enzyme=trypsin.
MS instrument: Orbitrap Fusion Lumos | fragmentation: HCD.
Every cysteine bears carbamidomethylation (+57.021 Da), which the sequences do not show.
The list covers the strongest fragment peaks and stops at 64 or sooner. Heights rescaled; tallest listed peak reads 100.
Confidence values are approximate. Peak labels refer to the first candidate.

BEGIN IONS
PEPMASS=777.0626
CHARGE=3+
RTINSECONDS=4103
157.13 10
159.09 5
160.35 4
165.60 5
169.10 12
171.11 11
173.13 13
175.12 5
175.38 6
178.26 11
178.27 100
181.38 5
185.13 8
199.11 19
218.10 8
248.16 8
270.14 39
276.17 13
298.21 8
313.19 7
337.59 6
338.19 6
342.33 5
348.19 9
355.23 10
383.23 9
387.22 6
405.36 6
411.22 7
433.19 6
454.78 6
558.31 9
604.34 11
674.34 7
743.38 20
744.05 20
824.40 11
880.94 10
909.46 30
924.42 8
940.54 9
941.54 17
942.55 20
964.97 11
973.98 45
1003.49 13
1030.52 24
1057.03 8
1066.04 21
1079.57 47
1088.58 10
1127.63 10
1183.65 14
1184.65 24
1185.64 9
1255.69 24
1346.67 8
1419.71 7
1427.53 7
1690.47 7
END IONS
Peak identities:
* 248.16 = y2
* 1088.58 = y9
* 1346.67 = y11
* 824.40 = y14^2
* 880.94 = y15^2
* 909.46 = y16^2
* 973.98 = y17^2
* 1030.52 = y18^2
* 1066.04 = y19^2
* 743.38 = y20^3
* 199.11 = b2
* 270.14 = b3
* 383.23 = b4
* 941.54 = y8-H2O
* 964.97 = y17-H2O^2
* 1057.03 = y19-H2O^2
* 171.11 = a2
* 355.23 = a4
* 411.22 = PAIE internal
* 942.55 = y8-H2O isotope
First choice: TPAIEGLTEAEEEELRAELTK
Confidence in the match: 90%
Modifications: none
Elemental formula: C99H165N25O39
Share of listed intensity explained: 41%
Protein match: TPD52 like 2 (TPD52L2, A0A8I5NU52)
Observed mass: 2328.166 Da